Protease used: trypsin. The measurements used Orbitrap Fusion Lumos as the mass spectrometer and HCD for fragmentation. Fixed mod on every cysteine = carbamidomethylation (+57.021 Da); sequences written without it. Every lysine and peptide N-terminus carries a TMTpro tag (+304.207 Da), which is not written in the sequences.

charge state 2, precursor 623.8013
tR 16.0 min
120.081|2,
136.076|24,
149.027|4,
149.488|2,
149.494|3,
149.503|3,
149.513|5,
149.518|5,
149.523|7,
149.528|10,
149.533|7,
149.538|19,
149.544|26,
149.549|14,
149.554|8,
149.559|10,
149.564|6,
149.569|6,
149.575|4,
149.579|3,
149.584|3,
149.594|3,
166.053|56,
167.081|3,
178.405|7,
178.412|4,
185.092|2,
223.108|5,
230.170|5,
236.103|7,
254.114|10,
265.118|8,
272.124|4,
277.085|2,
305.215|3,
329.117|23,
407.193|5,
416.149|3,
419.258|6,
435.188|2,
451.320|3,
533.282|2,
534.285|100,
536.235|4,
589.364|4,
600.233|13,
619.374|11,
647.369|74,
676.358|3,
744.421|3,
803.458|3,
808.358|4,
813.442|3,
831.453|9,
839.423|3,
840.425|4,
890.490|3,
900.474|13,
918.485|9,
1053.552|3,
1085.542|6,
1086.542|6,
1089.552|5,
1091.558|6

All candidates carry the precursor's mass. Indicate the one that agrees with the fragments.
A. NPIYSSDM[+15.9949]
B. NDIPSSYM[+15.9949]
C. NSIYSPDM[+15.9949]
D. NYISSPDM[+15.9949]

The answer is B. b and y ions with a match: 2 for A, 10 for B, 3 for C and 2 for D.

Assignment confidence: very high, 99%
Annotation:
136.08	imm. Y
166.05	y1
167.08	int(PS-18)
185.09	int(PS)
254.11	int(PSS-18)
265.12	y2-64
272.12	int(PSS)
305.22	cleaved tag
329.12	y2
416.15	y3
419.26	b1
435.19	int(PSSY)
534.29	b2
536.24	y5-64
600.23	y5
619.37	a3
647.37	b3
744.42	b4
803.46	a5
813.44	b5-18
831.45	b5
890.49	a6
900.47	b6-18
918.49	b6